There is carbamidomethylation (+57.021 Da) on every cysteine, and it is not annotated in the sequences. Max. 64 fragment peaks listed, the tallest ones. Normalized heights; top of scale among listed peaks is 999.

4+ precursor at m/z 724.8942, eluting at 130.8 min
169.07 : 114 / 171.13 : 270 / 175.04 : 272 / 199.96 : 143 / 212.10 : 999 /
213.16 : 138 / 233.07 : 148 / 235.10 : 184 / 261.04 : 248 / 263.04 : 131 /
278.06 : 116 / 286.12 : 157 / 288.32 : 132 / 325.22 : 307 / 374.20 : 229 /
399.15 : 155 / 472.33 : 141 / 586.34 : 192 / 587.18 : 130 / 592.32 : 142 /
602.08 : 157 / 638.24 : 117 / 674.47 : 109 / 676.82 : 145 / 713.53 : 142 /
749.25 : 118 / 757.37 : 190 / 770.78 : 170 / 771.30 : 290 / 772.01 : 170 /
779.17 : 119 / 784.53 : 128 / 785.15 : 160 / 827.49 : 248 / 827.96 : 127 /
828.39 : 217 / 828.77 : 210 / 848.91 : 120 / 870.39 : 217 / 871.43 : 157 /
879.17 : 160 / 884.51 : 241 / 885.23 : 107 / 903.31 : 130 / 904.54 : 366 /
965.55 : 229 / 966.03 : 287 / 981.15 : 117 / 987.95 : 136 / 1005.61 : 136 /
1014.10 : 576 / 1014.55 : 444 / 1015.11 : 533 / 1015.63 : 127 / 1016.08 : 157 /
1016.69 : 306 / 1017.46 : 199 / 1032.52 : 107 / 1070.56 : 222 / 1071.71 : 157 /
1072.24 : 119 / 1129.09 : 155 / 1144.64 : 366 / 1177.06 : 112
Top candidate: LGLDFPNLPYLIDGSHKITQSN(+0.98)AILR [0.90]
PTMs: deamidation on N22
Calculated mass: 2895.5494 Da
Mass error: -0.6 ppm
Measured neutral mass: 2895.548 Da
Order not shown by the fragments: L1-G2, L3-D4, F5-N7, Y10-L11, I12-D13, G14-H16, I18-Q20, S21-N22, A23-I24
Assignments: b2+ (171.13), y1+ (175.04), y2+ (288.32), b4+ (399.15), y4+ (472.33), y6+ (674.47), y13++ (713.53), b7+ (757.37), y14++ or b21+++ (770.78), y15++ (827.49), b8+ (870.39), b8+ isotope (871.43), y17++ (965.55), y18++ (1014.10), y9+ (1016.69), y19++ (1070.56), y10+ (1144.64)

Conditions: In terms of species, the sample is from Mus musculus. The proteins underwent trypsin digestion. Fragment masses are of low resolution, good to about 0.5 m/z.